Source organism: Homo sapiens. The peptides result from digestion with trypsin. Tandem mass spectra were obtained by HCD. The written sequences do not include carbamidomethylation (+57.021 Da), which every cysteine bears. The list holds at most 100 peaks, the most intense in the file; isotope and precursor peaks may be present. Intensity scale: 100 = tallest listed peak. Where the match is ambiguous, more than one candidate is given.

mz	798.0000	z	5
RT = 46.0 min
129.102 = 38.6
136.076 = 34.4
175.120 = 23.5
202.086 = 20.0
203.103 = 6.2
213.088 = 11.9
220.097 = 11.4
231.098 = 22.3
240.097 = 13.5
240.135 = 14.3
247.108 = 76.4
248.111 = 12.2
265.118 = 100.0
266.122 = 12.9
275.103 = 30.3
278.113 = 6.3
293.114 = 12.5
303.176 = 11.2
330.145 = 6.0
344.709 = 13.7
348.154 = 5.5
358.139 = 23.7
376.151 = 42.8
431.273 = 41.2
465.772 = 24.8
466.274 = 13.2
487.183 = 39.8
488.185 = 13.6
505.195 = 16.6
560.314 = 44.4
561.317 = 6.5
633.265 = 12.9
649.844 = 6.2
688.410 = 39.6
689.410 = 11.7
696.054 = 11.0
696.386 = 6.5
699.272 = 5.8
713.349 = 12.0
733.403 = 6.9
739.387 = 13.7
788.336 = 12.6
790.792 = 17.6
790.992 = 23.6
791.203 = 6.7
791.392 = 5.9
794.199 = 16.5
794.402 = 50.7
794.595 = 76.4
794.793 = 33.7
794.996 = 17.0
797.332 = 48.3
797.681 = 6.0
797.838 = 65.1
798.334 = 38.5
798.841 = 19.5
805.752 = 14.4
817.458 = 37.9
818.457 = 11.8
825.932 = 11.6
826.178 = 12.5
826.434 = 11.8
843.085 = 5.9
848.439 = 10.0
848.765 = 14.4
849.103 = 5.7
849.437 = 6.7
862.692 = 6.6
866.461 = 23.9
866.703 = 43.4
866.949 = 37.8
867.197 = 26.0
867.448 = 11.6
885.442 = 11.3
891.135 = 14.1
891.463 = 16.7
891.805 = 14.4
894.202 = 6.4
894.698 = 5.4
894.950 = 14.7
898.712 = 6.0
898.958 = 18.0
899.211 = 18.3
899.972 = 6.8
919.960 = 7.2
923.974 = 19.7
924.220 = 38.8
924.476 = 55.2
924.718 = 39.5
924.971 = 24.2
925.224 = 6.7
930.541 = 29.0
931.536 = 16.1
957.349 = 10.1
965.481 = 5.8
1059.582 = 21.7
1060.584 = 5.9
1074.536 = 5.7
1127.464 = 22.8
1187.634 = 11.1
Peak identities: 265.118 a2, 794.595 precursor-NH3^5 13C, 794.402 precursor-NH3^5, 560.314 y4, 376.151 b3-H2O, 431.273 y3, 688.410 y5, 817.458 y6, 136.076 imm Y, 794.793 precursor-NH3^5 13C2, 275.103 b2-H2O, 930.541 y7, 465.772 y7++, 175.120 y1, 1059.582 y8, 794.996 precursor-NH3^5 13C3, 891.463 y22+++ 13C, 505.195 b4-H2O, 794.199 precursor-H2O^5, 931.536 y7 13C, 891.805 y22+++ 13C2, 891.135 y22+++, 344.709 y5++, 466.274 y7++ 13C, 266.122 a2 13C, 293.114 b2, 818.457 y6 13C, 689.410 y5 13C, 303.176 y2, 1187.634 y9, 848.439 y21+++, 561.317 y4 13C, 649.844 y10-NH3++, 1060.584 y8 13C
Candidate: EYTEYNEEKKKEAEELARNMAIQQELEKEKQR with an M+1 precursor [0.90]
Theoretical neutral mass: 3983.9535 Da
Intensity explained: 42%